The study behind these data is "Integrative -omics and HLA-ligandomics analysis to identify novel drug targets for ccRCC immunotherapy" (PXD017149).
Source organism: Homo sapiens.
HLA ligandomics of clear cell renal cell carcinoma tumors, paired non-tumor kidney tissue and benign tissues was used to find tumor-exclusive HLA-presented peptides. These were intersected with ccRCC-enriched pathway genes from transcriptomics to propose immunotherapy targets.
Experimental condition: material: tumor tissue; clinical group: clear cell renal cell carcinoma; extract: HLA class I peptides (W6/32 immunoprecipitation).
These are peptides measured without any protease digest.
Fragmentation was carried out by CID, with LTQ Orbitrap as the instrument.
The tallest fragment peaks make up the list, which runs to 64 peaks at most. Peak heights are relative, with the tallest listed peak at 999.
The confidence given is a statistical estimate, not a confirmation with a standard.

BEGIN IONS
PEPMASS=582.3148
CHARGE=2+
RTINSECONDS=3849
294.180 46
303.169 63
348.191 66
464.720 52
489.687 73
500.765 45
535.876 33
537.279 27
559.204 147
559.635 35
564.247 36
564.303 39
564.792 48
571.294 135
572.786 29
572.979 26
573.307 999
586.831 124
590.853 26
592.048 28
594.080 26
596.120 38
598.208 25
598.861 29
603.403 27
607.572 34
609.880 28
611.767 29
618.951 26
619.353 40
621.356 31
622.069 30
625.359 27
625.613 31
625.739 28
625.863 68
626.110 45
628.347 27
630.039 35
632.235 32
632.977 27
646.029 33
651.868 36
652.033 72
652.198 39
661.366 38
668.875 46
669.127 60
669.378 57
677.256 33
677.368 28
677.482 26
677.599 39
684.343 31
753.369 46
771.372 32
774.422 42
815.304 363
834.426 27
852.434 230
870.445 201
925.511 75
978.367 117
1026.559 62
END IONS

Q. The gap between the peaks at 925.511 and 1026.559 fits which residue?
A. The difference is 101.048, which corresponds to threonine (T), residue mass 101.048.

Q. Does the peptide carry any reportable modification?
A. No modification to report.

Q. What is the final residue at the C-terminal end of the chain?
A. Phenylalanine, symbol F.

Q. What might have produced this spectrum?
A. HTANIFSVKF
ID confidence: confident, 99%

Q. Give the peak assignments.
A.
* 294.180 = y2
* 348.191 = IFS internal
* 537.279 = b5
* 573.307 = precursor-H2O²⁺
* 684.343 = b6
* 753.369 = b7-H2O
* 771.372 = b7
* 852.434 = b8-H2O
* 870.445 = b8
* 925.511 = y8
* 1026.559 = y9